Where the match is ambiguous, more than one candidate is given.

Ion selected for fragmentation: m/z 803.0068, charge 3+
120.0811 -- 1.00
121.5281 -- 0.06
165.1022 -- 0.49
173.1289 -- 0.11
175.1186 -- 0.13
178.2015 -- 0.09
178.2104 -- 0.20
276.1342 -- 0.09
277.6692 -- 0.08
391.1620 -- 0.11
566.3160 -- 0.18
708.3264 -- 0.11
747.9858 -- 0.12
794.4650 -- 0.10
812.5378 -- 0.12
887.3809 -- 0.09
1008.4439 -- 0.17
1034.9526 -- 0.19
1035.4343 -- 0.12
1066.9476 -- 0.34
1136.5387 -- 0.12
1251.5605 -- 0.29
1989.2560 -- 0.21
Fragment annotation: 175.1186 = y1 +R | 566.3160 = y4 +MFL | 887.3809 = y14++ | 276.1342 = b2 +FQ | 391.1620 = b3 +D | 1008.4439 = y8-CH4SO | 1136.5387 = y9-CH4SO | 1251.5605 = y10-CH4SO | 120.0811 = immonium F
Assignment: FQDNEEETVDKM(+15.99)EDDMFLR (85%); else FQDNEEETVDKMEDDM(+15.99)FLR (5%)
Calculated mass: 2405.9992 Da
Mass error: -0.2 ppm
Explained intensity: 48%
Bonds covered: 5 of 18
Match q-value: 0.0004
From protein: DNA-directed RNA polymerase subunit (LOC113496924, A0A7E5VUV6)
Position in protein: 1259-1277
Protein's organism: Trichoplusia ni
Order not shown by the fragments: F1-Q2, N4-E5, E6-D15, M16-L18

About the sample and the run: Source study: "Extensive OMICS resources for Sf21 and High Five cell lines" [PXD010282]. The study covers Spodoptera frugiperda and Trichoplusia ni. Experimental condition: strain: High Five; material: cells; extract: tryptic peptides, high pH reversed-phase prefractionated; method: MaxQuant Andromeda peak list, HCD FTMS. Proteins were cut into peptides with trypsin. The software merged each recognised isotope cluster into one peak at charge 1.